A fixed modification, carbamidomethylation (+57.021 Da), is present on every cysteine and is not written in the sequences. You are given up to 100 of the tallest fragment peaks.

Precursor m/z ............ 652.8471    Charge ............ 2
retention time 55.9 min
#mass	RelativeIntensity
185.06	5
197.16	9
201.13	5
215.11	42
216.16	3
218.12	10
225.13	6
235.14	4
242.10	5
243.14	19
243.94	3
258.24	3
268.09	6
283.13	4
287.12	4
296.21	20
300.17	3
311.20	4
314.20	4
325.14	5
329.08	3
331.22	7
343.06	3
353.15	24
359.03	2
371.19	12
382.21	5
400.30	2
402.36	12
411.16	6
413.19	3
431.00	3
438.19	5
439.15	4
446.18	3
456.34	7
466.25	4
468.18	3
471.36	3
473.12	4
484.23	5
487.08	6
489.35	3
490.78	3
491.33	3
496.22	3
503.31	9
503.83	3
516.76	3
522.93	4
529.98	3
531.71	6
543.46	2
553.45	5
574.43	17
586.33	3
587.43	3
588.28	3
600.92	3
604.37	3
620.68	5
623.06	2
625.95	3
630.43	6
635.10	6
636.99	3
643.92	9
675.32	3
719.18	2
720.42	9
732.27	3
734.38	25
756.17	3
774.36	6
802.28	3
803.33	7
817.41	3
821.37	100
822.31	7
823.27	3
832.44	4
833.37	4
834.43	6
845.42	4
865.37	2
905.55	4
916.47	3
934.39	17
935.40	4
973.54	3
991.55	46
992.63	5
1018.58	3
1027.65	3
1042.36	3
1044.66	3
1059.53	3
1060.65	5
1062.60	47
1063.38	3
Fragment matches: 821.37 = y8 | 1062.60 = y11 | 991.55 = y10 | 215.11 = a2 | 734.38 = y7 | 353.15 = b4-H2O | 296.21 = b3-H2O | 243.14 = b2 | 934.39 = y9 | 574.43 = y6 | 402.36 = y4 | 371.19 = b4 | 218.12 = y2 | 503.31 = y5 | 643.92 = parent-H2O++ | 822.31 = y8 isotope | 456.34 = a5 | 331.22 = y3 | 225.13 = b2-H2O | 201.13 = y2-NH3 | 992.63 = y10 isotope | 484.23 = b5 | 466.25 = b5-H2O | 935.40 = y9 isotope | 916.47 = y9-H2O | 973.54 = y10-H2O | 802.28 = b8
Candidate sequences:
* ELAGLSCATAIAK (0.99)
Elemental formula: C55H97N15O19S
Intensity explained: 63%
Protein match: NAD(P)H-hydrate epimerase (Naxe, Q8K4Z3)
Residues: 79-91
Species: Mus musculus
Precursor neutral mass: 1303.680 Da
Peptide ends: one end was not made by the enzyme
Order not shown by the fragments: E1-L2, A12-K13

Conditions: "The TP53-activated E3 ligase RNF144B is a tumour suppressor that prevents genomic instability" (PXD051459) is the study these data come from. The analysed material came from Mus musculus. Sample conditions: material: oncogene-expressing (E1A, HRas G12V) mouse embryonic fibroblasts; genotype: control shRNA (Renilla); medium: DMEM with 10% FBS. The digestion used trypsin. Instrument: Orbitrap Eclipse; fragmentation: HCD. Fragments were measured at unit resolution, so match them within 0.5 m/z.